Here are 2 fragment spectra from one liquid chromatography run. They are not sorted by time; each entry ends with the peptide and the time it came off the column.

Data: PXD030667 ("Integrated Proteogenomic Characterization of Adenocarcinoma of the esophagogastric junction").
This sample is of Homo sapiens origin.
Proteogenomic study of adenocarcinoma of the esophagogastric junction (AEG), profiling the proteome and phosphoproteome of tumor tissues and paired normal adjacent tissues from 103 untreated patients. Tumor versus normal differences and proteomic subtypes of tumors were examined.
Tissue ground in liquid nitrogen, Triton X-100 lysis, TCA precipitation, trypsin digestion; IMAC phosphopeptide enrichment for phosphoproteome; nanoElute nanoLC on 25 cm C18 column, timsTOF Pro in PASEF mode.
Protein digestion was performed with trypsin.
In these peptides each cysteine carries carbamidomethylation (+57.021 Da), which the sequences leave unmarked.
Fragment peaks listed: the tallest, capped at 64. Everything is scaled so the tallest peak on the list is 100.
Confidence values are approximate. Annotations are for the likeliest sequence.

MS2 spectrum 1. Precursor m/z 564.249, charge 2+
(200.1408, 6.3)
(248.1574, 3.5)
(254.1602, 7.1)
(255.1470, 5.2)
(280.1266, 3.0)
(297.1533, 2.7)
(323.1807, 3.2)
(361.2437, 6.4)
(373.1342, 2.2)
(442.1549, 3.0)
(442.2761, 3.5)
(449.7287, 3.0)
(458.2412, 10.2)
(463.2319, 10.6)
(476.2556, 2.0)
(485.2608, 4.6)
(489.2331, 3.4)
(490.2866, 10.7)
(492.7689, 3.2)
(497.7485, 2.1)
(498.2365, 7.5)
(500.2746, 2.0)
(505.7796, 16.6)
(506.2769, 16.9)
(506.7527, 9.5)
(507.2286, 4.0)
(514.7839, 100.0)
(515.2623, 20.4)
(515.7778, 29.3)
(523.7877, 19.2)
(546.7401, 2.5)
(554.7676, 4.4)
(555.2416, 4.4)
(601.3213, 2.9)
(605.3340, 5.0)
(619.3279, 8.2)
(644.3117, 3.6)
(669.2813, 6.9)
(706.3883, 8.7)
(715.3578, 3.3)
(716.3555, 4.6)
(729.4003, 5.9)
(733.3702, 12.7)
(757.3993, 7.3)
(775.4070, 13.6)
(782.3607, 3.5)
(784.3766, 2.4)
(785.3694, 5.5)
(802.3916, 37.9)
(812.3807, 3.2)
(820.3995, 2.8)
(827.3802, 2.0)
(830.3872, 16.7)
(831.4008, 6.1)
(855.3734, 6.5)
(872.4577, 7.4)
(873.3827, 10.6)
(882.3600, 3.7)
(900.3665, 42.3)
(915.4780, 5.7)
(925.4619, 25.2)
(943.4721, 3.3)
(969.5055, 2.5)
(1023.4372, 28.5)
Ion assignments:
248.16	y2 +TK
361.24	y3 +L
490.29	y4 +E
619.33	y5 +E
733.37	y6 +N
900.37	y7 +S(+79.97)
507.23	y8²⁺ +L
601.32	y5-H2O
715.36	y6-H2O
802.39	y7-H3PO4
882.36	y7-H2O
915.48	y8-H3PO4
458.24	y8-H3PO4²⁺
297.15	b3-H3PO4
669.28	b6-H3PO4
782.36	b7-H3PO4
200.14	a2
515.26	precursor-H3PO4²⁺
555.24	precursor-H2O²⁺
373.13	internal NEE
Rank 1: NLS(+79.97)NEELTK (high)
RT: 25.4 min

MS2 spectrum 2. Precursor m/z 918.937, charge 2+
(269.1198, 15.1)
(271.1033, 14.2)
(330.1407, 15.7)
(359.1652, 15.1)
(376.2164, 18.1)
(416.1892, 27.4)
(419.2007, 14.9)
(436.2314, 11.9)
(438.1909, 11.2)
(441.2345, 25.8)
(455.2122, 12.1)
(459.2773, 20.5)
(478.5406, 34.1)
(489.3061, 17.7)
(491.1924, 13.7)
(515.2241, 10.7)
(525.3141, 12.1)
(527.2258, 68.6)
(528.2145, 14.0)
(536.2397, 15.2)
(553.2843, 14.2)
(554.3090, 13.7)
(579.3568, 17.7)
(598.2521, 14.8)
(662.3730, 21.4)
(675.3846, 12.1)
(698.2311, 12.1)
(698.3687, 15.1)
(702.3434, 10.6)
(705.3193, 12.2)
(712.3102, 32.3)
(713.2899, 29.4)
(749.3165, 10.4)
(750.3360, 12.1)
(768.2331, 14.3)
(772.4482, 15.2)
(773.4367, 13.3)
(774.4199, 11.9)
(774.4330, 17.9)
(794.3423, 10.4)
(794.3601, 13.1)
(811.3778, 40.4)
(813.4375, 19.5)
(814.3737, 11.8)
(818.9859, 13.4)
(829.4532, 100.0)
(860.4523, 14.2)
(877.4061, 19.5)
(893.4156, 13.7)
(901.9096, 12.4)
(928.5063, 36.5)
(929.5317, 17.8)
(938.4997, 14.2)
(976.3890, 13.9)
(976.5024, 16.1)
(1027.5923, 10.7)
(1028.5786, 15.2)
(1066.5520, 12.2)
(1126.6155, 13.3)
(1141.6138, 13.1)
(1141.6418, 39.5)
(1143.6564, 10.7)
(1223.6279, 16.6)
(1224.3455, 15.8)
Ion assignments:
376.22	y3 +QTK
489.31	y4 +I
675.38	y5 +W
772.45	y6 +P
829.45	y7 +G
1027.59	y9 +VV
1141.64	y10 +N
330.14	b3 +(-17.03)-QFA
527.23	b5-H3PO4
598.25	b6-H3PO4
712.31	b7-H3PO4
811.38	b8-H3PO4
Rank 1: (-17.03)-QFAS(+79.97)QANVVGPWIQTK (high)
RT: 56.5 min